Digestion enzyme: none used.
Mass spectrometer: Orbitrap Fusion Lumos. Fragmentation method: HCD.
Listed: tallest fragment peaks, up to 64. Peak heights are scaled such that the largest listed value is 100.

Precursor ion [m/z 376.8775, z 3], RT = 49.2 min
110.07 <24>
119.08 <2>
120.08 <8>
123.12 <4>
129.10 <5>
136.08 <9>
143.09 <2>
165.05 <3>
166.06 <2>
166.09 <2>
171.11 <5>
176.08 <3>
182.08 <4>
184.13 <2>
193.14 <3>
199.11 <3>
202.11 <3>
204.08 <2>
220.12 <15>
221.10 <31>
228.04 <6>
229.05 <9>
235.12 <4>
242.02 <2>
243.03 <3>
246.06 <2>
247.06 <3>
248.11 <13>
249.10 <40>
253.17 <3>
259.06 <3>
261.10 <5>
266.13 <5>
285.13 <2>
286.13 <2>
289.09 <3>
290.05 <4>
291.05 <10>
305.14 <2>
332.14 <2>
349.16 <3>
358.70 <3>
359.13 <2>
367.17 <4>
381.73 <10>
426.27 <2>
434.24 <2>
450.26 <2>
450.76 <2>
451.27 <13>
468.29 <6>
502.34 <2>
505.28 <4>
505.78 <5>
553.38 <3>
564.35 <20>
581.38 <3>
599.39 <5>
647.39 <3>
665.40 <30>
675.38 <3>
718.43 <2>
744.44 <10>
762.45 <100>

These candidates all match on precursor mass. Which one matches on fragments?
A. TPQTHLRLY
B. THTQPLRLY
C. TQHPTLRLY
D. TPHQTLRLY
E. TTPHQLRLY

Choose C, TQHPTLRLY. Count of matched b and y ions: 4 for A, 3 for B, 8 for C, 5 for D and 3 for E.

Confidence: high
Ion assignments: {"762.45": "y6", "665.40": "y5", "110.07": "Imm-H", "564.35": "y4", "451.27": "y3", "744.44": "y6-H2O", "381.73": "y6(2+)", "136.08": "Imm-Y", "468.29": "internal-PTLR", "266.13": "internal-QH", "171.11": "internal-PT-CO", "505.78": "y8-NH3(2+)", "367.17": "b3", "235.12": "internal-HP", "505.28": "y8-H2O(2+)", "182.08": "y1", "647.39": "y5-H2O", "349.16": "b3-H2O", "199.11": "internal-PT", "581.38": "internal-PTLRL", "434.24": "y3-NH3", "450.76": "y7(2+)+i", "450.26": "y7(2+)"}